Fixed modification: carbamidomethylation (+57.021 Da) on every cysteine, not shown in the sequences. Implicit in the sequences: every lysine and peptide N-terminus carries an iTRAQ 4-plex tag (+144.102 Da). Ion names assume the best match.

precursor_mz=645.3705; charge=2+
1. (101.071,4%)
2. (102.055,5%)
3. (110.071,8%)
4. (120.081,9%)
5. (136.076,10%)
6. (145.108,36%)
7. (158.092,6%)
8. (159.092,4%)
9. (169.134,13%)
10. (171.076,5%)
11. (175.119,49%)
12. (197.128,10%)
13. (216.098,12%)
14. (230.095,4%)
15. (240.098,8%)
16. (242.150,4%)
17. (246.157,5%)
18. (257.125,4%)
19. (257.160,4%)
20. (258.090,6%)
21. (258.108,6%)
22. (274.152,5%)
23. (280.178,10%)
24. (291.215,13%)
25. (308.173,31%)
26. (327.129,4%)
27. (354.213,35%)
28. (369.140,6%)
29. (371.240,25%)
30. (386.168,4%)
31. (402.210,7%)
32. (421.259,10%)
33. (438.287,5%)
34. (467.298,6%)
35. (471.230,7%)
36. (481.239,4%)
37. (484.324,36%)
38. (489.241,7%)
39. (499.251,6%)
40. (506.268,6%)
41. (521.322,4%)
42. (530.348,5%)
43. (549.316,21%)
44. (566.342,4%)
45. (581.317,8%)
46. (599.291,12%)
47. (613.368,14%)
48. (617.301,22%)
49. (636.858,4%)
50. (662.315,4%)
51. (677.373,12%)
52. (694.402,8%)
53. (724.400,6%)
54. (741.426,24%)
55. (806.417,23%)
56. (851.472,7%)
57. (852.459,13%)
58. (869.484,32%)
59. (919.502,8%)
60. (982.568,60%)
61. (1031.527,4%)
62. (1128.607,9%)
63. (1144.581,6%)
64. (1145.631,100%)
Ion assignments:
175.119	y1 +R
371.240	y3 +PV
484.324	y4 +L
613.368	y5 +E
741.426	y6 +Q
869.484	y7 +Q
982.568	y8 +L
308.173	b1 +Y
421.259	b2 +L
549.316	b3 +Q
677.373	b4 +Q
806.417	b5 +E
919.502	b6 +L
158.092	y1-NH3
257.160	y2-NH3
354.213	y3-NH3
467.298	y4-NH3
724.400	y6-NH3
851.472	y7-H2O
852.459	y7-NH3
280.178	a1
521.322	a3
636.858	precursor-NH3^2+
169.134	internal-PV-CO
197.128	internal-PV
240.098	internal-QE-H2O
242.150	internal-LQ
257.125	internal-QQ
258.108	internal-QE
386.168	internal-QQE
499.251	internal-LQQE
101.071	Imm-Q
102.055	Imm-E
136.076	Imm-Y
145.108	tag ion
Best candidate: YLQQELPVR, 99%
PTMs: only the fixed ones | Formula: C56[13C]3H96N15[15N]O16 | Theoretical neutral mass: 1288.7261 Da | Precursor error: +0.3 ppm | Bonds covered: 7 of 8 | Organism: Mus musculus | Observed mass: 1288.726 Da | Order not shown by the fragments: P7-V8

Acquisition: Organism: Mus musculus. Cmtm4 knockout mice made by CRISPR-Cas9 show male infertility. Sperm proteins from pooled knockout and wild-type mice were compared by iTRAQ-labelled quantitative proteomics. The sample: material: sperm; itraq mix: Cmtm4 knockout and wild type. Digestion: trypsin. Instrument used: Q Exactive.